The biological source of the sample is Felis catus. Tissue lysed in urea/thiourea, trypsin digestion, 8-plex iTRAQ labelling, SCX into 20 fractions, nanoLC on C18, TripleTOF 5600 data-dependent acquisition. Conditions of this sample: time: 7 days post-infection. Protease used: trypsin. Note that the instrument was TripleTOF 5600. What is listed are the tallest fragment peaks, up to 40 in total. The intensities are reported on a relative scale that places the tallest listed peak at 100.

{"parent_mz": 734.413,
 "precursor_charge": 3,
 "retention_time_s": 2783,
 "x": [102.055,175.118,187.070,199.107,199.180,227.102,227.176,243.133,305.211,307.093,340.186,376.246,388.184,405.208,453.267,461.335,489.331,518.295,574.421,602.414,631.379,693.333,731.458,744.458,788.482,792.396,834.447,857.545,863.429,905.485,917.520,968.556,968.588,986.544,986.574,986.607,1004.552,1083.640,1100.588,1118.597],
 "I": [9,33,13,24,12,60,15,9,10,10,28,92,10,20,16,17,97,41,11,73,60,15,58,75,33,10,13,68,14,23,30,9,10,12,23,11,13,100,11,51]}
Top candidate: (itraq8)-ALLEGESNPEILILTER
Estimated probability: 99%
Modified residues: an iTRAQ 8-plex tag on the N-terminus; Chemical formula: C90[13C]7H165N24[15N]O32; Intensity explained: 92%; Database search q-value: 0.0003; Source protein: IF rod domain-containing protein (SYNM, A0ABI7WH75); Neutral mass: 2200.217 Da; Stretches of unproven order: T15-E16
Ion assignments:
mz,ion
102.055,imm. E
175.118,y1
187.070,internal EG
199.107,internal PE-CO
199.180,internal LL-CO
227.102,internal PE
227.176,internal LL
243.133,internal LE
305.211,whole tag
340.186,internal PEI
376.246,b1
388.184,y3-NH3
405.208,y3
453.267,internal PEIL
461.335,a2
489.331,b2
518.295,y4
574.421,a3
602.414,b3
631.379,y5
731.458,b4
744.458,y6
788.482,b5
857.545,y7
917.520,b6
968.588,y8-H2O
986.544,b7-H2O
986.574,y8
1004.552,b7
1083.640,y9
1100.588,b8-H2O
1118.597,b8